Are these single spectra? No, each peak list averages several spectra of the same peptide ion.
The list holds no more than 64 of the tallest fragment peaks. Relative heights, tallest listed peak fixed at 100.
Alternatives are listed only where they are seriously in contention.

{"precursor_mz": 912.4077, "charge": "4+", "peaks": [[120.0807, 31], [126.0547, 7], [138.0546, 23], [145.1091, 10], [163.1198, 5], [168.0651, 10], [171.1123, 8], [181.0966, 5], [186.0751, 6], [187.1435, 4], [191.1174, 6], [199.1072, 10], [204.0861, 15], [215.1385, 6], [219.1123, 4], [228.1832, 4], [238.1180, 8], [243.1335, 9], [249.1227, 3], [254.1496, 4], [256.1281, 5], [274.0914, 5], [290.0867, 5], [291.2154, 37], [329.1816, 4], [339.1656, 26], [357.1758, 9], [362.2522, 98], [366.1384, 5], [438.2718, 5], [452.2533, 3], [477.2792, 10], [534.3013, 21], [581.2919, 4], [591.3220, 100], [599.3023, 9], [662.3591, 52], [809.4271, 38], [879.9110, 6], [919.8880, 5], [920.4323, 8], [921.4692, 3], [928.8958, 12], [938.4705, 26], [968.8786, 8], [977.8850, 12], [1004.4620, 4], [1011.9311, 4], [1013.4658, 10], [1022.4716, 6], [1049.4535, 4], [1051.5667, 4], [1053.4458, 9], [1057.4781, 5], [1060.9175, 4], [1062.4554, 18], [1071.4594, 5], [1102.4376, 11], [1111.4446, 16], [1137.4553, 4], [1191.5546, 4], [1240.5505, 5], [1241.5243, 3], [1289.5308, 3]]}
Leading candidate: (+144.10)-HRS(+79.97)NSFS(+79.97)DEREFSAPSTPTGTLEFAGGDAK(+144.10), 30%; else (+144.10)-HRS(+79.97)NSFSDEREFS(+79.97)APSTPTGTLEFAGGDAK(+144.10), 20%; else (+144.10)-HRS(+79.97)NS(+79.97)FSDEREFSAPSTPTGTLEFAGGDAK(+144.10), 15%; else (+144.10)-HRSNS(+79.97)FS(+79.97)DEREFSAPSTPTGTLEFAGGDAK(+144.10), 10%; else something else, 25%
Too few site-determining ions to place the modification firmly.
Assignments, taking the likeliest candidate: 120.0807 imm F, 145.1091 intact tag, 171.1123 int. TP-CO, 181.0966 int. TP-H2O, 187.1435 int. TL-CO, 191.1174 int. FA-CO, 199.1072 int. TP, 215.1385 int. TL, 219.1123 int. FA, 238.1180 int. SAP-H2O, 243.1335 int. LE, 254.1496 b3-H3PO4^2, 256.1281 int. SAP, 291.2154 y1, 357.1758 int. APST, 362.2522 y2, 438.2718 b2, 477.2792 y3, 534.3013 y4, 591.3220 y5, 599.3023 int. PTGTLE, 662.3591 y6, 809.4271 y7, 928.8958 b14-H3PO4^2, 938.4705 y8, 968.8786 b14-H2O^2, 977.8850 b14^2, 1060.9175 b16-H2O^2, 1071.4594 b17-H3PO4^2, 1111.4446 b17-H2O^2, 1137.4553 b8-H3PO4, 1289.5308 b21-H2O^2

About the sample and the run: Source species: Mus musculus. The fragments were produced by HCD.